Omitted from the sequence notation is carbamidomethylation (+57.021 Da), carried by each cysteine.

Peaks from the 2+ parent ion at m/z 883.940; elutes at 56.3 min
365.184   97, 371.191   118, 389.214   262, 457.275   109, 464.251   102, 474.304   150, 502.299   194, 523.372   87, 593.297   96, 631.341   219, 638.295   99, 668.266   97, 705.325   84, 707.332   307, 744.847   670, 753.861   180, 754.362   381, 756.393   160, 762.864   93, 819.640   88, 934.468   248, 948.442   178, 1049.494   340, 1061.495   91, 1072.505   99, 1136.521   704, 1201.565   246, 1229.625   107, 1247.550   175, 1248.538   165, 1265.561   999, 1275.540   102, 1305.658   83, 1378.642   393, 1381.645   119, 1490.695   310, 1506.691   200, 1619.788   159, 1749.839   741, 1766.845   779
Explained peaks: 365.184 (y3 +M(ox)AK) | 464.251 (y4 +V) | 593.297 (y5 +E) | 707.332 (y6 +N) | 934.468 (y8 +NL) | 1049.494 (y9 +D) | 1136.521 (y10 +S) | 1265.561 (y11 +E) | 1378.642 (y12 +I) | 1506.691 (y13 +Q) | 753.861 (y13(2+)) | 1619.788 (y14 +I) | 389.214 (b3 +FIQ) | 502.299 (b4 +I) | 631.341 (b5 +E) | 1201.565 (y11-64) | 1247.550 (y11-18) | 1248.538 (y11-17) | 744.847 (y13-18(2+)) | 474.304 (a4) | 1766.845 (p) | 371.191 (internal QIE)
ID: FIQIESDNLNEVM(ox)AK, very high, 99%
Chemical formula: C76H123N19O27S
Calculated monoisotopic mass: 1765.8557 Da
Intensity explained: 69%
Measured neutral mass: 1765.865 Da

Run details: The peptides result from digestion with trypsin. These spectra were measured on timsTOF Pro.